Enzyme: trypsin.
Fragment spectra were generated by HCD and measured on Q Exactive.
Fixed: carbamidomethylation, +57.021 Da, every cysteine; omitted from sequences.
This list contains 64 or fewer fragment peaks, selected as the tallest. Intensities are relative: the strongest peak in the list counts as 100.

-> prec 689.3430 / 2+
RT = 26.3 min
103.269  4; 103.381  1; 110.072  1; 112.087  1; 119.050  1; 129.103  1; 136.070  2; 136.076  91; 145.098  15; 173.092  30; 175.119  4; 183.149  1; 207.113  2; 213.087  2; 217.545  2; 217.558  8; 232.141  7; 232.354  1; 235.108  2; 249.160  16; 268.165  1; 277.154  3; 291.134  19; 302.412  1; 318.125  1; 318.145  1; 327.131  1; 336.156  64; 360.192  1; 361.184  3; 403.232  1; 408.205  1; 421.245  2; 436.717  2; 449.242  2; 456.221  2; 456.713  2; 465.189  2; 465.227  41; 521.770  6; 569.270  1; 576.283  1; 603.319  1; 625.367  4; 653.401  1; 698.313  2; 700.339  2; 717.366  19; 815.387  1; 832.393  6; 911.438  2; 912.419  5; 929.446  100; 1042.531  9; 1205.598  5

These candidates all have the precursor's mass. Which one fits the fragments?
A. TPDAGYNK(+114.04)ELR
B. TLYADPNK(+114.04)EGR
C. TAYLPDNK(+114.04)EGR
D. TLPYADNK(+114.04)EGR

C: TAYLPDNK(+114.04)EGR. Per candidate, the matched b and y ions number 1 for A, 8 for B, 14 for C and 6 for D.

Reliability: firm
Assigned peaks: R-NH3 immonium (112.09) | Y immonium (136.08) | a(2) (145.10) | b(2) (173.09) | y(1) (175.12) | int AY-CO (207.11) | int PD (213.09) | y(2) (232.14) | int AY (235.11) | int YL-CO (249.16) | int YL (277.15) | b(3)-H2O (318.15) | int PDN (327.13) | b(3) (336.16) | y(3) (361.18) | a(4) (421.25) | b(4) (449.24) | y(7)-H2O++ (456.22) | y(7)-NH3++ (456.71) | y(7)++ (465.23) | y(8)++ (521.77) | int PDNK(+114.04) (569.27) | y(4) (603.32) | int PDNK(+114.04)E (698.31) | y(5)-NH3 (700.34) | y(5) (717.37) | y(6) (832.39) | y(7)-H2O (911.44) | y(7)-NH3 (912.42) | y(7) (929.45) | y(8) (1042.53) | y(9) (1205.60)